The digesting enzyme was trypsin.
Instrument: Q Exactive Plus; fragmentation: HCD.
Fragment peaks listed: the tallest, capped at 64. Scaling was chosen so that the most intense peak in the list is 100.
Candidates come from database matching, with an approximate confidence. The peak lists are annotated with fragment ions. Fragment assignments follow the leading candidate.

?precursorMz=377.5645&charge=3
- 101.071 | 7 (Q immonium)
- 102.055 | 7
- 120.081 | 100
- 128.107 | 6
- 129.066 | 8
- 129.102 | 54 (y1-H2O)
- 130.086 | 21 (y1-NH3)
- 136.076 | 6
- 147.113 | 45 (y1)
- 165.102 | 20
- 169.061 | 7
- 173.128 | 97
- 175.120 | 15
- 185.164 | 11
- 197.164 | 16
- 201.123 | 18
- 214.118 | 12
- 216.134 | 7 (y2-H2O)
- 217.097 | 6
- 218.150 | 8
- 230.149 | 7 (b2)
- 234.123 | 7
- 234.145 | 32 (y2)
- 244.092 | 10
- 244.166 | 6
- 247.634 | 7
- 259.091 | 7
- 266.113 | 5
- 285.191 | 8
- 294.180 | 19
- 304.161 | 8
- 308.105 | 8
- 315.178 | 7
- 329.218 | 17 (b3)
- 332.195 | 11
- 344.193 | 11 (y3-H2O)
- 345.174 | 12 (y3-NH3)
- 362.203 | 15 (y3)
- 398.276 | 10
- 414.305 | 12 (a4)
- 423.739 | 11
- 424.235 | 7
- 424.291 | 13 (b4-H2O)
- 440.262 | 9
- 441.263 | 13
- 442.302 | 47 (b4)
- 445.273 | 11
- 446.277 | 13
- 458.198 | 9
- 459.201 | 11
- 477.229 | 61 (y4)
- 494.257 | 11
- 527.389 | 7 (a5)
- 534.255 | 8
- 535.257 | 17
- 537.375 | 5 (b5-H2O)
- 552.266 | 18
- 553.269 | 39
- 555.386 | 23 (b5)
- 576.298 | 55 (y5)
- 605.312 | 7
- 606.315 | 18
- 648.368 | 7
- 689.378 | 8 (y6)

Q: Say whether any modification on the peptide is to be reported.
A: None to report.

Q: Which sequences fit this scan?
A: KTVILVDQSK
Confidence: almost certain

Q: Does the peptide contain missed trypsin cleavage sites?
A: Yes; the enzyme missed 1, after K1.

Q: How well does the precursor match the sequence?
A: The m/z should be 377.5642 in theory, so the error is +0.9 ppm.

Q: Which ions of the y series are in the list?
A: y1, y2, y3, y4, y5 and y6.

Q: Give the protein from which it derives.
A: ribose-5-phosphate isomerase (AXG93_4332s1150, A0A176W2D7), residues 214 to 223.